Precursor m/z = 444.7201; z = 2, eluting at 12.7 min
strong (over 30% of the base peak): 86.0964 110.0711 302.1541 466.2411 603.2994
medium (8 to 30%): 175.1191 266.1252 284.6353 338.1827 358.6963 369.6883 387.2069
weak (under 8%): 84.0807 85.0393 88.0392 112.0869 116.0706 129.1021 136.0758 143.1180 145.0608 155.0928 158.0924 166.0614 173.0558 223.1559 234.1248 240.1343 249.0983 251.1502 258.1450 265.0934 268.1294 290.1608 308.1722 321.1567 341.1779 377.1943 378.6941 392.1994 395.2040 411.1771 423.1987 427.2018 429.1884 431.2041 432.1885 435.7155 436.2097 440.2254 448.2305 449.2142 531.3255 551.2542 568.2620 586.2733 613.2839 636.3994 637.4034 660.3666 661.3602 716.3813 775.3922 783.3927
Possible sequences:
* DGLHQYR [99%]
Chemical formula: C38H57N13O12
Precursor error: +0.8 ppm
Bonds covered: 6 of 6
Observed mass: 887.426 Da
Peaks accounted for: imm(L/I) 86.10, a(1) 88.04, imm(H) 110.07, imm(R-17) 112.09, imm(Y) 136.08, a(2) 145.06, y(1)-17 158.09, b(2) 173.06, y(1) 175.12, int. LH-28 223.16, int. LH 251.15, a(3) 258.15, int. HQ 266.13, b(3)-18 268.13, y(4)(2+) 302.15, int. GLH 308.17, y(2)-17 321.16, y(2) 338.18, y(5)(2+) 358.70, y(6)-17(2+) 378.69, y(6)(2+) 387.21, a(4) 395.20, b(4) 423.20, int. HQY 429.19, prec-18(2+) 435.72, prec-17(2+) 436.21, y(3)-18 448.23, y(3)-17 449.21, y(3) 466.24, b(5) 551.25, y(4)-17 586.27, y(4) 603.30, y(5) 716.38

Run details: The sample is from Toxoplasma gondii ME49. Conditions of this sample: strain: ME49; extract: in-gel tryptic digest. Protein cleavage by trypsin. MS instrument: Orbitrap Eclipse.